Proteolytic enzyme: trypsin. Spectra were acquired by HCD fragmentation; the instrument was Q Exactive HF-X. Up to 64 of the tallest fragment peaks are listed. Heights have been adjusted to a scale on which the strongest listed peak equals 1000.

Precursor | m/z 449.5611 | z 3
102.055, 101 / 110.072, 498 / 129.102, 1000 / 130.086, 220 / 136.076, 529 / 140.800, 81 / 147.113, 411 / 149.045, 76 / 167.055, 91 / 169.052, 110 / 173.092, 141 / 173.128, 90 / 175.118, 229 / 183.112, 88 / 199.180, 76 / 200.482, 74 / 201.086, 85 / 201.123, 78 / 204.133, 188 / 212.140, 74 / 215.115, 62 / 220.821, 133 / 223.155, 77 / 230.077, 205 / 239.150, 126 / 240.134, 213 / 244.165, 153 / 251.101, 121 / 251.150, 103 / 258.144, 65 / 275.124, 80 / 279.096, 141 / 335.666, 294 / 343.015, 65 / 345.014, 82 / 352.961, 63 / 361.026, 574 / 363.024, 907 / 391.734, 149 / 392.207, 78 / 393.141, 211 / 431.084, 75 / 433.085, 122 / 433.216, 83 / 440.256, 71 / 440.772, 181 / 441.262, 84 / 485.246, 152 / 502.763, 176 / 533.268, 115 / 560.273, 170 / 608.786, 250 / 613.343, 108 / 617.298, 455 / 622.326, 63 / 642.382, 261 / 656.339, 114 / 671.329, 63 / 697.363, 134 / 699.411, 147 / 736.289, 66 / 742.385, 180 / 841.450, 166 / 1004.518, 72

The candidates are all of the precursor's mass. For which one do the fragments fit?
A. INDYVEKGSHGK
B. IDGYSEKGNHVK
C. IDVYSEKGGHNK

Selected: A, INDYVEKGSHGK. How many b and y ions match? 10 for A, 2 for B and 2 for C.

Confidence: firm, 99%
Marked peaks: 129.10 is y1-H2O+, 136.08 is immonium Y, 110.07 is immonium H, 617.30 is y11++, 147.11 is y1+, 608.79 is y11-NH3++, 130.09 is y1-NH3+, 393.14 is int(NDY), 204.13 is y2+, 742.39 is y7+, 502.76 is y9++, 560.27 is y10++, 841.45 is y8+, 485.25 is y5+, 613.34 is y6+, 102.06 is immonium E, 1004.52 is y9+